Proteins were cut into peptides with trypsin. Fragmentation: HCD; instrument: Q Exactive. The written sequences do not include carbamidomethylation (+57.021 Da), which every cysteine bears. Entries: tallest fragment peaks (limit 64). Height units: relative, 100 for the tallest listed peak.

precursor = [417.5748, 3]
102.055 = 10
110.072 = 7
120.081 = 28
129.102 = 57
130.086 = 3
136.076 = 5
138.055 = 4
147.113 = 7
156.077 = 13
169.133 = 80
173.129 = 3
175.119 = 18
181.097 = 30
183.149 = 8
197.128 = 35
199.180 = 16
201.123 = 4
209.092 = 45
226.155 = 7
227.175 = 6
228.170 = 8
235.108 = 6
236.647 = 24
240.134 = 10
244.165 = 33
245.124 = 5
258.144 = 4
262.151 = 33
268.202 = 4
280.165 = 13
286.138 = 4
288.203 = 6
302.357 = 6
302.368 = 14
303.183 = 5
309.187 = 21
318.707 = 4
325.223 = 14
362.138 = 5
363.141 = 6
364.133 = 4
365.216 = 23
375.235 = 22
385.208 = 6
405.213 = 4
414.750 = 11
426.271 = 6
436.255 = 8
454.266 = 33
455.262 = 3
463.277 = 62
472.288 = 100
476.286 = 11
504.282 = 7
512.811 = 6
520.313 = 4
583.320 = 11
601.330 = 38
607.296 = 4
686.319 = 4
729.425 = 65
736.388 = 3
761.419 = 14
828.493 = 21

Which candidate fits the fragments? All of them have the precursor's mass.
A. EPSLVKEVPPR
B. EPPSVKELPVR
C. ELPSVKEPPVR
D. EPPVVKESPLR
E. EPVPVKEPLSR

E fits best. b and y ion matches: 2 for A, 2 for B, 1 for C, 10 for D and 12 for E.

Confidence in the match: confident
Identified fragments: a1+ at 102.055, internal-PV-CO at 169.133, internal-LS-CO at 173.129, y1+ at 175.119, internal-PV at 197.128, internal-LS at 201.123, b2-H2O+ at 209.092, internal-VK at 228.170, y4++ at 236.647, internal-KE-H2O at 240.134, y2-NH3+ at 245.124, internal-KE at 258.144, y2+ at 262.151, y8+++ at 309.187, internal-PVK at 325.223, y6++ at 365.216, y3+ at 375.235, b4-H2O+ at 405.213, y7++ at 414.750, internal-PVKE at 454.266, y4-NH3+ at 455.262, y8++ at 463.277, y4+ at 472.288, b5-H2O+ at 504.282, y9++ at 512.811, y5-H2O+ at 583.320, y5+ at 601.330, y6+ at 729.425, b7-H2O+ at 761.419, y7+ at 828.493